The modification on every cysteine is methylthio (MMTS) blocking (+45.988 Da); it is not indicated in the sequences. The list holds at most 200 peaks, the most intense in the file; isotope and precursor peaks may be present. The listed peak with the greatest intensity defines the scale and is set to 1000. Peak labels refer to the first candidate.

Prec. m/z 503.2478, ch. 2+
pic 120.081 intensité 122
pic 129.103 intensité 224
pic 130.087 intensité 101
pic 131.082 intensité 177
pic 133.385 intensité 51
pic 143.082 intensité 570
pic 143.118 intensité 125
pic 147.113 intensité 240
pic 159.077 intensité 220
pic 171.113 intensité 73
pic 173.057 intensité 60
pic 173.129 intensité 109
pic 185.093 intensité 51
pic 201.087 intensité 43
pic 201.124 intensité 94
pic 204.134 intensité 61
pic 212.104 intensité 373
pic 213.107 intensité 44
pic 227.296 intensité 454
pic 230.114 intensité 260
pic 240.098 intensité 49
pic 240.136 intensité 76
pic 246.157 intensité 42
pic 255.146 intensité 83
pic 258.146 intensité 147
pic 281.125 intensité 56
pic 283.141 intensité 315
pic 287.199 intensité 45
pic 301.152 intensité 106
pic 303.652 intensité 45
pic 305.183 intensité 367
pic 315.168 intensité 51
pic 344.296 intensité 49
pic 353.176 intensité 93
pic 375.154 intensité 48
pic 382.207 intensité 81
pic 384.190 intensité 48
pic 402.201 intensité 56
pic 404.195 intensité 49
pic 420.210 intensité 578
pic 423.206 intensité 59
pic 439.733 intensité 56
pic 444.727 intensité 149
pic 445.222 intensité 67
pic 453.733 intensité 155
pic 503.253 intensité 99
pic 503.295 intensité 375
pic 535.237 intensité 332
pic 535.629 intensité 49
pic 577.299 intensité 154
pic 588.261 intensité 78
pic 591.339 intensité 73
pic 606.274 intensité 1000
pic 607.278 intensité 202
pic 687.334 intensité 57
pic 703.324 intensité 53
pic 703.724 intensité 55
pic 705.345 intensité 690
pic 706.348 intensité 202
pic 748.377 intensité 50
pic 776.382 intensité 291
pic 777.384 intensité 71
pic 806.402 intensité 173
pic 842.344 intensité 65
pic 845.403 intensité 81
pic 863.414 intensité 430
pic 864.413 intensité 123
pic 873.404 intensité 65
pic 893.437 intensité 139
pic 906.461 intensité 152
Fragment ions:
m/z 147.113: y1 +K
m/z 305.183: y3 +GT
m/z 420.210: y4 +N(+0.98)
m/z 535.237: y5 +D
m/z 606.274: y6 +A
m/z 705.345: y7 +V
m/z 353.176: y7^2
m/z 776.382: y8 +A
m/z 863.414: y9 +S
m/z 143.082: b2 +AA
m/z 230.114: b3 +S
m/z 301.152: b4 +A
m/z 129.103: y1-H2O
m/z 130.087: y1-NH3
m/z 402.201: y4-H2O
m/z 588.261: y6-H2O
m/z 687.334: y7-H2O
m/z 845.403: y9-H2O
m/z 423.206: y9-H2O^2
m/z 212.104: b3-H2O
m/z 283.141: b4-H2O
m/z 382.207: b5-H2O
m/z 131.082: AS-CO internal
m/z 143.118: AV-CO internal
m/z 159.077: AS internal
m/z 171.113: AV internal
m/z 173.057: N(+0.98)G internal
m/z 240.136: SAV-H2O internal
m/z 258.146: SAV internal
m/z 213.107: b3-H2O 13C
m/z 607.278: y6 13C
m/z 706.348: y7 13C
m/z 777.384: y8 13C
m/z 864.413: y9 13C
Sequence: AASAVADN(+0.98)GTK [99%]
Molecular formula: C40H68N12O18; Monoisotopic mass: 1004.4775 Da; Error: +3.6 ppm; Backbone bonds with an ion: 8 of 10

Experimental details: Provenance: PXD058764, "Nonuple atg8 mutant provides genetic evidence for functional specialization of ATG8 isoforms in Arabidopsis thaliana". Source species: Arabidopsis thaliana. Experimental condition: strain: Col-0; material: seedlings, 7-day-old; extract: streptavidin pull-down of biotinylated proteins, on-bead trypsin digest. For digestion, trypsin was used. Peptides were fragmented with HCD and the spectra were recorded on Orbitrap Exploris 480.